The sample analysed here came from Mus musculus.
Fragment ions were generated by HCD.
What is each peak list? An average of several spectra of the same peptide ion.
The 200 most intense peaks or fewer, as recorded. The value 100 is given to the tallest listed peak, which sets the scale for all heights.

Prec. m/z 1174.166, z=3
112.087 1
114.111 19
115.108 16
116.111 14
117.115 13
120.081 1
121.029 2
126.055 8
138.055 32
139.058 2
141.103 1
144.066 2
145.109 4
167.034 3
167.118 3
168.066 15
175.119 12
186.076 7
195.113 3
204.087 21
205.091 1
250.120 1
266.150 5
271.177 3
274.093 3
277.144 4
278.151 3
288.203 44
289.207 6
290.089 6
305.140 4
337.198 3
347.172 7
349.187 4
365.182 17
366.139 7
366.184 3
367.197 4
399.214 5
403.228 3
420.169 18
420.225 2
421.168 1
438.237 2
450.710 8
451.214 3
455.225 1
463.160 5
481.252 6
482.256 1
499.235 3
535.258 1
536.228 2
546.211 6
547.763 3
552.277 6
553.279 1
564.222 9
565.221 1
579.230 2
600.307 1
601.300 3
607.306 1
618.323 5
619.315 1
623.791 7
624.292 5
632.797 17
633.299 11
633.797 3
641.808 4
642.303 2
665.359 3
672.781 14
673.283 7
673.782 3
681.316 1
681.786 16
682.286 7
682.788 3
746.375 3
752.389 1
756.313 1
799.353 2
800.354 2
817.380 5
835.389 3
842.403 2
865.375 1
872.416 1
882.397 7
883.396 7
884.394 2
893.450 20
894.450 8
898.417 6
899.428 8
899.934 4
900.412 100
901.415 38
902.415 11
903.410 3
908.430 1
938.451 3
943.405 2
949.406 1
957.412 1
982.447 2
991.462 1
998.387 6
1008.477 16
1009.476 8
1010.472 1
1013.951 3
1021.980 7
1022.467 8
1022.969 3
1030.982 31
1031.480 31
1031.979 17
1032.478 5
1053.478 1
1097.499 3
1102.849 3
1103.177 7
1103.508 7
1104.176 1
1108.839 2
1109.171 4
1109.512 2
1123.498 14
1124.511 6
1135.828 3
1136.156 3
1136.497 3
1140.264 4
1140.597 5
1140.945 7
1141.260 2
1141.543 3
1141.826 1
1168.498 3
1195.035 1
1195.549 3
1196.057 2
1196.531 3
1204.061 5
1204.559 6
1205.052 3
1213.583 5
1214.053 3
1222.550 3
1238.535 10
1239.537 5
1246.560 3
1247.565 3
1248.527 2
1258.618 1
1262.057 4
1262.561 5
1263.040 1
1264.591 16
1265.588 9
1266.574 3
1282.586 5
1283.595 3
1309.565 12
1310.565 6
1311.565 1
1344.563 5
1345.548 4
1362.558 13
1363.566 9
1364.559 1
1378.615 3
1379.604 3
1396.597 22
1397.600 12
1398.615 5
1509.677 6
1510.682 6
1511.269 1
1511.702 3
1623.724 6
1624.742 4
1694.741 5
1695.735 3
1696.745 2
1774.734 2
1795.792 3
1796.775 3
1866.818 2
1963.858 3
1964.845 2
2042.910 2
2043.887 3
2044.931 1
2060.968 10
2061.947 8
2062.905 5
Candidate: [iTRAQ4plex]-C[Carbamidomethyl]DGSPRT[Phospho]PPST[Phospho]PPATANLSADDDFQNTDLR
Match confidence: fair, 80%
Runners-up: [iTRAQ4plex]-C[Carbamidomethyl]DGSPRT[Phospho]PPS[Phospho]TPPATANLSADDDFQNTDLR (speculative, 10%); [iTRAQ4plex]-C[Carbamidomethyl]DGS[Phospho]PRTPPST[Phospho]PPATANLSADDDFQNTDLR (speculative, 5%)
Localization is not certain.
Protein match: Deoxynucleoside triphosphate triphosphohydrolase SAMHD1 (Samhd1, Q60710)
Species: Mus musculus
Peaks accounted for (first sequence): y1 = 175.119, y2 = 288.203, y3 = 403.228, y5 = 618.323, y6 = 746.375, y7 = 893.450, y8 = 1008.477, y9 = 1123.498, y10 = 1238.535, y11 = 1309.565, y12 = 1396.597, y13 = 1509.677, y14 = 1623.724, y15 = 1694.741, y16 = 1795.792, y16++ = 898.417, y17 = 1866.818, y18++ = 982.447, y19 = 2060.968, y19++ = 1030.982, y23++ = 1262.057, b1 = 305.140, b2 = 420.169, b4 = 564.222, b6 = 817.380, b7 = 998.387, b16++ = 949.406, y2-NH3 = 271.177, y5-H2O = 600.307, y5-NH3 = 601.300, y6-NH3++ = 365.182, y8-NH3 = 991.462, y19-H2O = 2042.910, y19-NH3 = 2043.887, y19-H2O++ = 1021.980, y19-NH3++ = 1022.467, b4-H2O = 546.211, b6-H2O = 799.353, b7-H3PO4 = 900.412, b7-H3PO4++ = 450.710, b8-H3PO4++ = 499.235, b9-H3PO4++ = 547.763, b11-H3PO4 = 1362.558, b11-H3PO4++ = 681.786, b17-H3PO4++ = 957.412, b18-H3PO4++ = 1013.951, a1 = 277.144, a4 = 536.228, prec-NH3+++ = 1168.498, int. PP-CO = 167.118, int. PP = 195.113, int. PPA = 266.150, int. PPAT = 367.197, int. PPATA = 438.237, int. PATAN = 455.225, int. T[Phospho]PPS = 463.160, int. PPATAN = 552.277, Imm-R-NH3 = 112.087, Imm-F = 120.081, cleaved tag = 145.109, tag reporter = 114.111, tag reporter = 115.108, tag reporter = 116.111, tag reporter = 117.115, y2 iso1 = 289.207, b2 iso1 = 421.168, b7-H3PO4++ iso1 = 451.214, int. PPATAN iso1 = 553.279, b4 iso1 = 565.221, y5 iso1 = 619.315, b11-H3PO4++ iso1 = 682.286, b11-H3PO4++ iso2 = 682.788, b6-H2O iso1 = 800.354, y7 iso1 = 894.450, b7-H3PO4 iso1 = 901.415, b7-H3PO4 iso2 = 902.415, b7-H3PO4 iso3 = 903.410, y8 iso1 = 1009.476, y8 iso2 = 1010.472, y19-NH3++ iso1 = 1022.969, y19++ iso1 = 1031.480, y19++ iso2 = 1031.979, y19++ iso3 = 1032.478, y9 iso1 = 1124.511, y10 iso1 = 1239.537, y23++ iso1 = 1262.561, y11 iso1 = 1310.565, y11 iso2 = 1311.565, b11-H3PO4 iso1 = 1363.566, b11-H3PO4 iso2 = 1364.559, y12 iso1 = 1397.600, y12 iso2 = 1398.615, y13 iso1 = 1510.682, y13 iso2 = 1511.702, y14 iso1 = 1624.742, y15 iso1 = 1695.735, y15 iso2 = 1696.745, y16 iso1 = 1796.775, y19 iso1 = 2061.947